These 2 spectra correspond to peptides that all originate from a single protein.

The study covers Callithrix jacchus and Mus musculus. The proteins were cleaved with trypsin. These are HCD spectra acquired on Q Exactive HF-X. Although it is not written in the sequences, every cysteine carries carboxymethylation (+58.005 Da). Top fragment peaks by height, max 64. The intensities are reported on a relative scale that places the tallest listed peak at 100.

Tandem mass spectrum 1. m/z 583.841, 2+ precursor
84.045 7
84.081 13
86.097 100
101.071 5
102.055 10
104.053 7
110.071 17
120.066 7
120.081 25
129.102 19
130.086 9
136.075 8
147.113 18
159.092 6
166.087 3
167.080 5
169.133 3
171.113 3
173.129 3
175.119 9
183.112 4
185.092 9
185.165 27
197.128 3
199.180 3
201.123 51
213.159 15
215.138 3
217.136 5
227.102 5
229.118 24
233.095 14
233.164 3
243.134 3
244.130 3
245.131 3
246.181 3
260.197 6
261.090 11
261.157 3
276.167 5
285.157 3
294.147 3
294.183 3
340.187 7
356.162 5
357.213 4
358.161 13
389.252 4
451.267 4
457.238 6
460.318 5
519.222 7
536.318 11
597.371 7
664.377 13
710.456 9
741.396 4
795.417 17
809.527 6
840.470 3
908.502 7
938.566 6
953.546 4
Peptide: DLEVLHSLLK 99%
What each peak is:
84.045 7 E-H2O immonium
84.081 13 K-NH3 immonium
86.097 100 L/I immonium
101.071 5 none
102.055 10 E immonium
104.053 7 none
110.071 17 H immonium
120.066 7 none
120.081 25 none
129.102 19 y1-H2O
130.086 9 y1-NH3
136.075 8 none
147.113 18 y1
159.092 6 none
166.087 3 none
167.080 5 none
169.133 3 none
171.113 3 none
173.129 3 none
175.119 9 none
183.112 4 none
185.092 9 none
185.165 27 internal-VL-CO
197.128 3 none
199.180 3 none
201.123 51 a2
213.159 15 internal-VL
215.138 3 internal-LE-CO
217.136 5 none
227.102 5 none
229.118 24 b2
233.095 14 none
233.164 3 none
243.134 3 internal-LE
244.130 3 none
245.131 3 none
246.181 3 none
260.197 6 y2
261.090 11 none
261.157 3 none
276.167 5 none
285.157 3 none
294.147 3 none
294.183 3 none
340.187 7 none
356.162 5 none
357.213 4 none
358.161 13 b3
389.252 4 none
451.267 4 internal-LHSL
457.238 6 none
460.318 5 y4
519.222 7 none
536.318 11 none
597.371 7 y5
664.377 13 none
710.456 9 y6
741.396 4 none
795.417 17 none
809.527 6 y7
840.470 3 none
908.502 7 none
938.566 6 y8
953.546 4 none
Looks chimeric with: EMIMQFITR, charge 2, m/z 584.80; its peaks: 175.119 y1, 261.090 b2, 276.167 y2, 389.252 y3, 536.318 y4, 664.377 y5, 795.417 y6, 908.502 y7

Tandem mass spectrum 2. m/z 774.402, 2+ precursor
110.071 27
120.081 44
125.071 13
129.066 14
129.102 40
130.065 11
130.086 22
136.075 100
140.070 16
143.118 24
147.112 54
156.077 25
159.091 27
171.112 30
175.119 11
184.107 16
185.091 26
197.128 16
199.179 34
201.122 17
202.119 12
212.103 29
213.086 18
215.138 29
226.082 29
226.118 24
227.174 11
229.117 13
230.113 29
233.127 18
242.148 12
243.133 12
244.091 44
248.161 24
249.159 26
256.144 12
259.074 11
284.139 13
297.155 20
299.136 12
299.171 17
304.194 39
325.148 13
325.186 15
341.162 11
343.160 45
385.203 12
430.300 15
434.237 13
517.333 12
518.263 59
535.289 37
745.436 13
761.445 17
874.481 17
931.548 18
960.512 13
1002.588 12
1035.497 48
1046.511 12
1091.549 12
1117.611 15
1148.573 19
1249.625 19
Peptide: VAQTLCEDLSALVK 99%
What each peak is:
110.071 27 none
120.081 44 none
125.071 13 none
129.066 14 none
129.102 40 y1-H2O
130.065 11 none
130.086 22 y1-NH3
136.075 100 none
140.070 16 none
143.118 24 a2
147.112 54 y1
156.077 25 none
159.091 27 none
171.112 30 b2
175.119 11 none
184.107 16 none
185.091 26 none
197.128 16 none
199.179 34 none
201.122 17 none
202.119 12 none
212.103 29 none
213.086 18 none
215.138 29 none
226.082 29 none
226.118 24 none
227.174 11 none
229.117 13 none
230.113 29 none
233.127 18 none
242.148 12 none
243.133 12 none
244.091 44 none
248.161 24 none
249.159 26 none
256.144 12 none
259.074 11 none
284.139 13 none
297.155 20 none
299.136 12 none
299.171 17 b3
304.194 39 none
325.148 13 none
325.186 15 none
341.162 11 none
343.160 45 none
385.203 12 none
430.300 15 y4
434.237 13 none
517.333 12 y5
518.263 59 none
535.289 37 none
745.436 13 y7
761.445 17 none
874.481 17 y8
931.548 18 none
960.512 13 none
1002.588 12 none
1035.497 48 y9
1046.511 12 none
1091.549 12 none
1117.611 15 none
1148.573 19 y10
1249.625 19 y11

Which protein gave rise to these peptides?
Dystonin (DST, F6XJZ9, Callithrix jacchus).